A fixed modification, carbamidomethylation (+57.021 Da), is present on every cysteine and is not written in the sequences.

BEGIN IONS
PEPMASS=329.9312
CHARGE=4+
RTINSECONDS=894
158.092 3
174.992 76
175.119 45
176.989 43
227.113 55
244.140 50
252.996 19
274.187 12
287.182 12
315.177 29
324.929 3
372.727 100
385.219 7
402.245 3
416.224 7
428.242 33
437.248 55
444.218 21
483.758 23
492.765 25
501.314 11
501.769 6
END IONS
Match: SRAEESRVQVR
Assignment confidence: firm
Could also be: n/a
Mods: none
Precursor mass error: +0.0 ppm
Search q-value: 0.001
Order taken from the database: S1-R2, S6-R7
Peaks accounted for: 158.092: b3^2, 175.119: y1, 227.113: b2-17, 244.140: b2, 274.187: y2, 287.182: a3, 315.177: b3, 372.727: y6^2, 385.219: y3-17, 402.245: y3, 416.224: a4, 428.242: y7-18^2, 437.248: y7^2, 444.218: b4, 492.765: y8-18^2, 501.314: y4, 501.769: y8^2

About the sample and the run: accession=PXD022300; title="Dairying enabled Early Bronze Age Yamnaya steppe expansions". Sample details: organism: Homo sapiens; material: dental calculus (ancient). Enzyme: trypsin. The data come from Q Exactive HF.